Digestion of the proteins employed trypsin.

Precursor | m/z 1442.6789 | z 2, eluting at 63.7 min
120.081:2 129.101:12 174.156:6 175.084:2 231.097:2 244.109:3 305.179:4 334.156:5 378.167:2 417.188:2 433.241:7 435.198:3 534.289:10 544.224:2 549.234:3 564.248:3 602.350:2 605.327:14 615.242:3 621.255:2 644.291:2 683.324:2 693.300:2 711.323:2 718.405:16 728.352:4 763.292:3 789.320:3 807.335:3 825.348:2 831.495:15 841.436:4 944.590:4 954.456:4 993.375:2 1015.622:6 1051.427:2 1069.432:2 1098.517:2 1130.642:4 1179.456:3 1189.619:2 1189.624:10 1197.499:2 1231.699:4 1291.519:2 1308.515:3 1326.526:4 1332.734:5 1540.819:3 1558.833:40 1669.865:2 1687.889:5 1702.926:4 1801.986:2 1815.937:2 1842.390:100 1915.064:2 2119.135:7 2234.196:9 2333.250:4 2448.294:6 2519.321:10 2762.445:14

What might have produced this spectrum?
{"FWTEFNEDQEPETTDAIILATGASAK": 0.99}

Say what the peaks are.
F immonium (120.081) | y1-H2O (129.101) | TE internal (231.097) | y3 (305.179) | b2 (334.156) | TEF internal (378.167) | b3-H2O (417.188) | y5 (433.241) | b3 (435.198) | y6 (534.289) | PETTD internal (544.224) | b4 (564.248) | y7 (605.327) | a5 (683.324) | b5-H2O (693.300) | b5 (711.323) | y8 (718.405) | b6-H2O (807.335) | b6 (825.348) | y9 (831.495) | y10 (944.590) | y11 (1015.622) | b8-H2O (1051.427) | b8 (1069.432) | y12 (1130.642) | b9-H2O (1179.456) | b9 (1197.499) | y13 (1231.699) | b10-H2O (1308.515) | b10 (1326.526) | y14 (1332.734) | y16-H2O (1540.819) | y16 (1558.833) | y17-H2O (1669.865) | y17 (1687.889) | y18 (1815.937)

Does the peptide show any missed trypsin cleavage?
No missed cleavages.

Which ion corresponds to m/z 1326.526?
Peak m/z 1326.526 -> b10: the first 10 residues (FWTEFNEDQE), charge 1+.

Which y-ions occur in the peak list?
y3, y5, y6, y7, y8, y9, y10, y11, y12, y13, y14, y16, y17 and y18.